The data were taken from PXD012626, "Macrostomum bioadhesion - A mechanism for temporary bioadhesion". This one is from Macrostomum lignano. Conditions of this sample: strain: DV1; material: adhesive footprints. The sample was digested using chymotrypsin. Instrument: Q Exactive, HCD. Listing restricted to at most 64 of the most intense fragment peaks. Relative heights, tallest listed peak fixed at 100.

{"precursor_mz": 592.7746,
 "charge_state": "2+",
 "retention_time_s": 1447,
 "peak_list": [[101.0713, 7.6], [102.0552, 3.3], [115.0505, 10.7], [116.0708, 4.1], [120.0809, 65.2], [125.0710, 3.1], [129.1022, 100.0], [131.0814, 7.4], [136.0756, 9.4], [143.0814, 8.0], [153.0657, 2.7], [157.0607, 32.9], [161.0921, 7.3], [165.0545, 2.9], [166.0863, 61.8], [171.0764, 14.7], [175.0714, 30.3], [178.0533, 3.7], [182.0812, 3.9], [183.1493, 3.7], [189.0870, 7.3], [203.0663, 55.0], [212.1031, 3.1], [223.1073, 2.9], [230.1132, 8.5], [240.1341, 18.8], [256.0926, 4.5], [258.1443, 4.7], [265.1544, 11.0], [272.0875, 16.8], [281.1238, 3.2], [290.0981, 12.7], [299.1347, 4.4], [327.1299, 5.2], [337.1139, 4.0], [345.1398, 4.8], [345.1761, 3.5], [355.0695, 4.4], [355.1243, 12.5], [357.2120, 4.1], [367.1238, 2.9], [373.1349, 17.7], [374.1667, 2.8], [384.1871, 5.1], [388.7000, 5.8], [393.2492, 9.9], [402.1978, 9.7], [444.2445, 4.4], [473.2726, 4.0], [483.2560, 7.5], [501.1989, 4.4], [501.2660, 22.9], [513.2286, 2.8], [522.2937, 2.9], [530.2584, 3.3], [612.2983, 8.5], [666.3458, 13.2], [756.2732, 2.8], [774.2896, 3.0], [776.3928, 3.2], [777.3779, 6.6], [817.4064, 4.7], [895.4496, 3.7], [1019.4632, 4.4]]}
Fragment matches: 166.09 = y(1); 265.15 = y(2); 393.25 = y(3); 522.29 = y(4); 666.35 = y(6); 895.45 = y(8); 203.07 = b(2); 290.10 = b(3); 1019.46 = b(10); 776.39 = y(7)-H2O; 777.38 = y(7)-NH3; 388.70 = y(7)-H2O²⁺; 272.09 = b(3)-H2O; 373.13 = b(4)-H2O; 501.20 = b(5)-H2O; 774.29 = b(8)-H2O; 175.07 = a(2); 161.09 = int. ST-CO; 171.08 = int. ST-H2O; 189.09 = int. ST; 212.10 = int. TQ-H2O; 230.11 = int. TQ; 240.13 = int. EK-H2O; 258.14 = int. EK; 345.18 = int. SEK; 357.21 = int. EKV; 374.17 = int. STQG; 402.20 = int. GSEK; 444.24 = int. SEKV; 101.07 = immonium Q; 102.06 = immonium E; 120.08 = immonium F
Top hit: SDSTQGSEKVF [very high]
Mods: none
Formula: C49H77N13O21
Theoretical neutral mass: 1183.5357 Da
Precursor mass error: -0.9 ppm
Matched intensity: 59%
Cleavages seen: 7 of 10
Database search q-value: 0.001
Residues the ladder does not order: S1-D2, T4-Q5, G6-S7